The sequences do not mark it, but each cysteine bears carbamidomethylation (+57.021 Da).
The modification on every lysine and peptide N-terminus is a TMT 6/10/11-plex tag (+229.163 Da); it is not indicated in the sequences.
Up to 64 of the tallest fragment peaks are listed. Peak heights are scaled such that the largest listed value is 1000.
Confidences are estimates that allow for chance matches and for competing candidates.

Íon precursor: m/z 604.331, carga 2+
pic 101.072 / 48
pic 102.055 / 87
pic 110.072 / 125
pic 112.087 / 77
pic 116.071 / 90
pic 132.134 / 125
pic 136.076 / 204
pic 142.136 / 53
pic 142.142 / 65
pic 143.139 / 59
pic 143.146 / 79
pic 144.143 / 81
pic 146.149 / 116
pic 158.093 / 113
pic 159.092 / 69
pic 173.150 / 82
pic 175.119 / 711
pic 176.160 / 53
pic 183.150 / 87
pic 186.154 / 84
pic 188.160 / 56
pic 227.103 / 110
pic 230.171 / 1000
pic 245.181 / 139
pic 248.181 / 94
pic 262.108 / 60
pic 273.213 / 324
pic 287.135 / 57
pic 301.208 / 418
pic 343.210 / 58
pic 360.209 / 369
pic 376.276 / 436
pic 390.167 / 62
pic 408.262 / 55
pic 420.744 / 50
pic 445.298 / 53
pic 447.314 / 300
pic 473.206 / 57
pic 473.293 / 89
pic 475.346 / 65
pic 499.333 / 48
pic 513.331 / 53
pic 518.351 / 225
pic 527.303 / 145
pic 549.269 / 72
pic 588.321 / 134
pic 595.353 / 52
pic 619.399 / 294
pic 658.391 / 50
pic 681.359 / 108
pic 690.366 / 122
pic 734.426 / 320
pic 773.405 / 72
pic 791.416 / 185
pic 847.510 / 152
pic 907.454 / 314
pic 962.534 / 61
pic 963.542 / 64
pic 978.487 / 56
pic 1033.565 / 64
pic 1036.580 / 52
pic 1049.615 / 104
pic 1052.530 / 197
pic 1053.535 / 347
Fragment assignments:
- 175.119: y1
- 681.359: y5
- 907.454: y7
- 301.208: b1
- 527.303: b3
- 690.366: b4
- 791.416: b5
- 158.093: y1-NH3
- 287.135: y2-NH3
- 773.405: b5-H2O
- 273.213: a1
- 390.167: int. PEY
- 102.055: imm(E)
- 112.087: imm(R-NH3)
- 136.076: imm(Y)
- 230.171: intact tag
Putative peptide: APEYTIER - almost certain, 98%
Modifications: only the fixed ones | Monoisotopic mass: 1206.6447 Da | Share of listed intensity explained: 42% | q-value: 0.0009

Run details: enzyme=trypsin. Instrument: Q Exactive, HCD.